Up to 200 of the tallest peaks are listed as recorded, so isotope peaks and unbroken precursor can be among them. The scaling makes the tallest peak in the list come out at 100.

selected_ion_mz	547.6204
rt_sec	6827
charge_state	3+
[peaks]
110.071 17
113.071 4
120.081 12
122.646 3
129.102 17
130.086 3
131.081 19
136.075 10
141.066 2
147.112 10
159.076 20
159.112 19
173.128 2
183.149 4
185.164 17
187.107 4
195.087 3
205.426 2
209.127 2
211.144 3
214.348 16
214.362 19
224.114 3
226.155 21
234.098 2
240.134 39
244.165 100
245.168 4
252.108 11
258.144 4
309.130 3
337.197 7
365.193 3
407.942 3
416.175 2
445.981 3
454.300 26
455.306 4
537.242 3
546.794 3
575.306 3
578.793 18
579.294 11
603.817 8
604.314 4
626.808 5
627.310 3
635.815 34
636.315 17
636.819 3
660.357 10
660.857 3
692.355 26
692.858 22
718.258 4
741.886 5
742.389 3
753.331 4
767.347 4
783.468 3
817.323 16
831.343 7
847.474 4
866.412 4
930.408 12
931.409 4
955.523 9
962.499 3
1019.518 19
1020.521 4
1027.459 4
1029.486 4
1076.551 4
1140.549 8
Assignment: ASVIGGHGDFM[Oxidation]VPLPK
Conf.: secure
Alternative assignments: -
Modified residues: oxidation on M11
Backbone bonds with an ion: 10 of 15
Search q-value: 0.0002
Protein match: Malate dehydrogenase (mdh, B9L5I9)
Position in protein: 170-185
Precursor neutral mass: 1639.839 Da
Order taken from the database: A1-S2, F10-V12, P13-L14
Peak assignments: y1 147.112, y2 244.165, y4 454.300, y7 847.474, y8 962.499, y9 1019.518, y10++ 578.793, y12++ 635.815, y13++ 692.355, y14++ 741.886, b2 159.076, b3 258.144, y1-H2O 129.102, y1-NH3 130.086, y2-H2O 226.155, y9-CH4SO 955.523, y10-CH4SO++ 546.794, y12-CH4SO++ 603.817, y12-H2O++ 626.808, y13-CH4SO++ 660.357, b2-H2O 141.066, b3-H2O 240.134, a2 131.081, internal SV-CO 159.112, internal PL-CO 183.149, internal SV 187.107, internal GH 195.087, internal PL 211.144, internal GGH 252.108, internal GGHG 309.130, internal IGGH 365.193, Imm-H 110.071, Imm-F 120.081, y2 13C 245.168, y4 13C 455.306, y10++ 13C 579.294, y12-CH4SO++ 13C 604.314, y12-H2O++ 13C 627.310, y12++ 13C 636.315, y12++ 13C2 636.819, y13-CH4SO++ 13C 660.857, y13++ 13C 692.858, y14++ 13C 742.389, y9 13C 1020.521

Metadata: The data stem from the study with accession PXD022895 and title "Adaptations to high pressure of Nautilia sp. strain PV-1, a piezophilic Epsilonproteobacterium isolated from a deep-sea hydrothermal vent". The sample was prepared from Nautilia sp. PV-1. Experimental condition: strain: PV-1; material: cells; genome: NZ_CP026530. The proteins had been digested by trypsin. The instrument in this experiment was Q Exactive HF.